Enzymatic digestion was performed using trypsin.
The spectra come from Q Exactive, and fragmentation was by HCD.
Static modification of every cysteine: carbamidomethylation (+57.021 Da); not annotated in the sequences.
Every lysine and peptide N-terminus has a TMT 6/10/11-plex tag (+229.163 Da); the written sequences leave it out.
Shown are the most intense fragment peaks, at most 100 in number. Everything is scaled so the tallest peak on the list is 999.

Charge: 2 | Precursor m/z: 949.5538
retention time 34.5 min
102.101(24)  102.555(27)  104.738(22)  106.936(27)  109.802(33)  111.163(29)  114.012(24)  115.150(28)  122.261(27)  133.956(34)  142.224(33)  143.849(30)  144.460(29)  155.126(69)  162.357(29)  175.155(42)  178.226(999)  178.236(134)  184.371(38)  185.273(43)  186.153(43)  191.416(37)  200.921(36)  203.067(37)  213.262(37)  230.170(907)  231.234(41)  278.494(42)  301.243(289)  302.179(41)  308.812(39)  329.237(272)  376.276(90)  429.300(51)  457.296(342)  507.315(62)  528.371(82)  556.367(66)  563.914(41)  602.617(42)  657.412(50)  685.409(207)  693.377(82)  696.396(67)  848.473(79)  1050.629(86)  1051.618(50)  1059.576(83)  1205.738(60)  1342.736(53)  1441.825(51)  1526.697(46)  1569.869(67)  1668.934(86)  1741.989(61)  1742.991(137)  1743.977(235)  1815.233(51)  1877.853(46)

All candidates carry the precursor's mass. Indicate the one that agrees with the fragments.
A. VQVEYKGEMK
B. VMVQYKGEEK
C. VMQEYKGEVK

A (VQVEYKGEMK).

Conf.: high
Annotated peaks:
mz,ion
230.17,whole tag
301.24,a(1)+
329.24,b(1)+
376.28,y(1)+
429.30,a(2)+
457.30,b(2)+
507.32,y(2)+
528.37,a(3)+
556.37,b(3)+
657.41,a(4)+
685.41,b(4)+
693.38,y(4)+
696.40,b(8)++
848.47,b(5)+
1050.63,y(5)+
1205.74,b(6)+
1342.74,y(7)+
1441.83,y(8)+
1569.87,y(9)+